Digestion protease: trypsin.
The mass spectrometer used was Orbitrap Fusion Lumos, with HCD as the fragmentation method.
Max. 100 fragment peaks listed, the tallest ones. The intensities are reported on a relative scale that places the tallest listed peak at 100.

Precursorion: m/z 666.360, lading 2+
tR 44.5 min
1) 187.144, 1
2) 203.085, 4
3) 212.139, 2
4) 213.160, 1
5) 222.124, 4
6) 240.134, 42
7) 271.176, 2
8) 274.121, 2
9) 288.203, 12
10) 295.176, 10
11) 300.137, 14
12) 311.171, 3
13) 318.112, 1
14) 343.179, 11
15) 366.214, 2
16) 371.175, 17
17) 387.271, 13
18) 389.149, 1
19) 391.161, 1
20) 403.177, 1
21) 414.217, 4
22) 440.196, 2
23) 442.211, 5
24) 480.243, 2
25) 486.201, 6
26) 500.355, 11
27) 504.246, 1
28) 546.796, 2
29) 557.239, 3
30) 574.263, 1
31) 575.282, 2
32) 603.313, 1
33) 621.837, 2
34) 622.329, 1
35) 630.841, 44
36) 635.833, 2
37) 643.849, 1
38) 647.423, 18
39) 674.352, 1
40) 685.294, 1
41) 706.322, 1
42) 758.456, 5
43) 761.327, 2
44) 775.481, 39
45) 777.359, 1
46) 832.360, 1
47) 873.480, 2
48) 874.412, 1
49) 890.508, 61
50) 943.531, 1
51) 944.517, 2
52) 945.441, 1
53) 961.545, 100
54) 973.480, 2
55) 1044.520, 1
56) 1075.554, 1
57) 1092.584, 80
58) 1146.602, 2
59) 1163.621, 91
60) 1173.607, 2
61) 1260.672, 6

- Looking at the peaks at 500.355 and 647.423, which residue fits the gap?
  They sit 147.068 apart, and that matches phenylalanine (F) (residue mass 147.068).

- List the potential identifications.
  APAMADQFLVLR
How sure: 99%

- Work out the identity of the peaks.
  int AM at 203.085, a3 at 212.139, int LV at 213.160, b3-H2O at 222.124, b3 at 240.134, y2-NH3 at 271.176, int AMA at 274.121, y2 at 288.203, int PAM at 300.137, int MAD at 318.112, a4 at 343.179, b4 at 371.175, y3 at 387.271, int AMAD at 389.149, int DQF at 391.161, a5 at 414.217, b5 at 442.211, int PAMAD at 486.201, y4 at 500.355, int DQFL at 504.246, y9++ at 546.796, b6 at 557.239, y11-H2O++ at 621.837, y11-NH3++ at 622.329, y11++ at 630.841, y5 at 647.423, b7 at 685.294, y6-NH3 at 758.456, y6 at 775.481, b8 at 832.360, y7-NH3 at 873.480, y7 at 890.508, y8-H2O at 943.531, y8-NH3 at 944.517, b9 at 945.441, y8 at 961.545, b10 at 1044.520, y9-NH3 at 1075.554, y9 at 1092.584, y10-NH3 at 1146.602, y10 at 1163.621, y11 at 1260.672

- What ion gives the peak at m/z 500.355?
  The peak at m/z 500.355 belongs to y4, i.e. the last 4 residues (LVLR), charge 1+.